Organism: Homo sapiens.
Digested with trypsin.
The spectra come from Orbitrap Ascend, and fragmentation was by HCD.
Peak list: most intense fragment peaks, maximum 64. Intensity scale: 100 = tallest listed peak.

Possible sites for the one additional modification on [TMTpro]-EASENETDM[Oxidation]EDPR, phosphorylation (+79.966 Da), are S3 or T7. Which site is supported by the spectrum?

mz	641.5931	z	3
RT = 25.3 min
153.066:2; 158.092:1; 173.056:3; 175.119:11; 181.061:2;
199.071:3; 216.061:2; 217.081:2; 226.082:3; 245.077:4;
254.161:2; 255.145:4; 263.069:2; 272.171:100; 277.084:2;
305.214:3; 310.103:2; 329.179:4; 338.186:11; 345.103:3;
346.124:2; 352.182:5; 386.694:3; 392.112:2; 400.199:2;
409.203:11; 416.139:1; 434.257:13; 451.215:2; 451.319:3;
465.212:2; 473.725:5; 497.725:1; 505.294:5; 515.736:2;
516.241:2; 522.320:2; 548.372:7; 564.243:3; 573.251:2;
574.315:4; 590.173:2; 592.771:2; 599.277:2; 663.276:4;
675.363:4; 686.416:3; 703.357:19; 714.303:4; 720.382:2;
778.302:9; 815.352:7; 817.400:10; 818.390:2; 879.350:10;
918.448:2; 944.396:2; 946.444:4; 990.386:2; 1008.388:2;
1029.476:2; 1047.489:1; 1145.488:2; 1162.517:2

The peptide is [TMTpro]-EAS[Phospho]ENETDM[Oxidation]EDPR; the site is S3. The signal assigned to y7 at 879.350 and y8 at 1008.388 is compatible with S3 and not with T7.

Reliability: very strong
Ion assignments: y1 (175.12), y2 (272.17), y4 (516.24), y5 (663.28), y6 (778.30), y7 (879.35), y8 (1008.39), b1 (434.26), b2 (505.29), y1-17 (158.09), y2-18 (254.16), y2-17 (255.15), y5-64 (599.28), y6-64 (714.30), y7-64 (815.35), y8-64 (944.40), y8-18 (990.39), b3-98 (574.32), b4-98 (703.36), b5-98 (817.40), b6-98 (946.44), b7-98 (1047.49), b8-98 (1162.52), internal TD-18 (199.07), internal TD (217.08), internal ED (245.08), internal DM[Oxidation] (263.07), internal M[Oxidation]E (277.08), internal ETD (346.12), internal DM[Oxidation]E (392.11), tag ion (305.21)